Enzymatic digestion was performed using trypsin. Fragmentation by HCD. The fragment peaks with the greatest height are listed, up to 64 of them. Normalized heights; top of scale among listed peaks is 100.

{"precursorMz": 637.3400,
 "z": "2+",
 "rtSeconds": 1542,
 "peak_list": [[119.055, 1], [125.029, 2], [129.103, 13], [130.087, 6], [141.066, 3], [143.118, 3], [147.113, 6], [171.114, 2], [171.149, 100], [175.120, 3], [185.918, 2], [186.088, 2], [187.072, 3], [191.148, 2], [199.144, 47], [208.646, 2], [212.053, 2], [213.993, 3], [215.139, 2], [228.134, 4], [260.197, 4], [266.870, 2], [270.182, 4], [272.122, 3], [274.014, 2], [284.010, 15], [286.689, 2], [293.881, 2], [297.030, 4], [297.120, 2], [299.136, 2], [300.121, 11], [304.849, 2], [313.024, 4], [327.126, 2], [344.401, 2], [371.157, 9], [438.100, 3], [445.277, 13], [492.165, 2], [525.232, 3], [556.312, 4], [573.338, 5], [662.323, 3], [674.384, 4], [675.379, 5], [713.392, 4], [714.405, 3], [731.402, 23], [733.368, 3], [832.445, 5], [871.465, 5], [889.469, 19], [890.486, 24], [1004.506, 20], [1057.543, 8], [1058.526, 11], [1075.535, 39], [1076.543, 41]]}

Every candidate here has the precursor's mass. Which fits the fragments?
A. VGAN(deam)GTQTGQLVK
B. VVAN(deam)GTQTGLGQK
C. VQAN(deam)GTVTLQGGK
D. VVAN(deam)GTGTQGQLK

The answer is D, VVAN(deam)GTGTQGQLK.

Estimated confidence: very high
Annotation:
* 129.103 = y1-H2O+
* 130.087 = y1-NH3+
* 143.118 = internal-VA-CO
* 147.113 = y1+
* 171.114 = internal-VA
* 171.149 = a2+
* 186.088 = internal-QG
* 187.072 = internal-AN(deam)
* 199.144 = b2+
* 260.197 = y2+
* 270.182 = b3+
* 445.277 = y4+
* 556.312 = y5-NH3+
* 573.338 = y5+
* 674.384 = y6+
* 713.392 = y7-H2O+
* 731.402 = y7+
* 832.445 = y8+
* 871.465 = y9-H2O+
* 889.469 = y9+
* 1004.506 = y10+
* 1057.543 = y11-H2O+
* 1058.526 = y11-NH3+
* 1075.535 = y11+
* 1076.543 = y11+ M+1